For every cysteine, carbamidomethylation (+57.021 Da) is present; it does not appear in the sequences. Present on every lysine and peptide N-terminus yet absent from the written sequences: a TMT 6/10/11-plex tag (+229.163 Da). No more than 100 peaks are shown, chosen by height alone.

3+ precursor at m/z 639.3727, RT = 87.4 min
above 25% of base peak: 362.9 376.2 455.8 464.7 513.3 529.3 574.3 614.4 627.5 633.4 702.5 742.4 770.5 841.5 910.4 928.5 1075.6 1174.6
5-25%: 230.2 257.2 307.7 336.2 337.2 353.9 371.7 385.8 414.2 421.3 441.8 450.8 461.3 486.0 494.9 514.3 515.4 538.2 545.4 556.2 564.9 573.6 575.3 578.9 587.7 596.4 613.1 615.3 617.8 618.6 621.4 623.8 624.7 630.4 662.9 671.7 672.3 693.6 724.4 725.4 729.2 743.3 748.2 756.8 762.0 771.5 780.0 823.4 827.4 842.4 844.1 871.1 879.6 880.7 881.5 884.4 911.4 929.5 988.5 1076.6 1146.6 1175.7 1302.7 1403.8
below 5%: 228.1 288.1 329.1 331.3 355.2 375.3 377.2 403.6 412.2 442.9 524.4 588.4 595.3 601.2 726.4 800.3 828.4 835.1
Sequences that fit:
1) SGSLPVGTFVQTHK | secure
Mods: only the fixed ones
Precursor error: +1.6 ppm
Intensity explained: 77%
From protein: Transcription elongation factor A N-terminal and central domain-containing protein 2 (TCEANC2, Q96MN5)
Position in protein: 194-207
Protein's organism: Homo sapiens
Order not fixed by the main ion series: G2-S3
Identified fragments: 257.2 (y2²⁺), 307.7 (y3²⁺), 336.2 (b5²⁺), 371.7 (y4²⁺), 376.2 (y1), 377.2 (y1+i), 414.2 (b7²⁺), 421.3 (y5²⁺), 455.8 (b8-H2O²⁺), 461.3 (b3), 464.7 (b8²⁺), 494.9 (y6²⁺), 513.3 (y2), 514.3 (y2+i), 529.3 (b9-H2O²⁺), 538.2 (b9²⁺), 545.4 (y7²⁺), 556.2 (b4-H2O), 564.9 (y8-H2O²⁺), 574.3 (b4), 575.3 (b4+i), 578.9 (b10-H2O²⁺), 587.7 (b10²⁺), 596.4 (y3-H2O), 614.4 (y3), 615.3 (y3+i), 623.8 (y9²⁺), 633.4 (prec-H2O³⁺), 662.9 (y10-H2O²⁺), 671.7 (y10²⁺), 702.5 (b12²⁺), 724.4 (y4-H2O), 725.4 (y4-NH3), 726.4 (y4-NH3+i), 742.4 (y4), 743.3 (y4+i), 762.0 (b13-H2O²⁺), 770.5 (b6), 771.5 (b6+i), 800.3 (y13²⁺), 823.4 (y5-H2O), 827.4 (b7), 828.4 (b7+i), 841.5 (y5), 842.4 (y5+i), 910.4 (b8-H2O), 911.4 (b8-H2O+i), 928.5 (b8), 929.5 (b8+i), 988.5 (y6), 1075.6 (b9), 1076.6 (b9+i), 1146.6 (y8), 1174.6 (b10), 1175.7 (b10+i), 1302.7 (b11), 1403.8 (b12)

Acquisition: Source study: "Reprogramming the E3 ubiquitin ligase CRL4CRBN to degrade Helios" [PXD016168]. The origin of the sample is Homo sapiens. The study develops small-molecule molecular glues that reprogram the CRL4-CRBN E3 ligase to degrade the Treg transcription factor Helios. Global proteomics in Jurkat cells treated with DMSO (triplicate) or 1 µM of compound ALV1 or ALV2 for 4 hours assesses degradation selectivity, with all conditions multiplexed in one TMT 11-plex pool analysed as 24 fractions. Sample details: run type: fraction series; strain: Jurkat; material: cells; health: T-cell acute lymphoblastic leukemia cell line; time: 4 hours; tmt channels: vehicle (DMSO) x3, ALV1 1 µM, ALV2 1 µM; fraction: 1. Proteins were digested with trypsin. The mass spectrometer used was Orbitrap Fusion Lumos, with CID as the fragmentation method. Fragment m/z values are accurate only to about 0.5.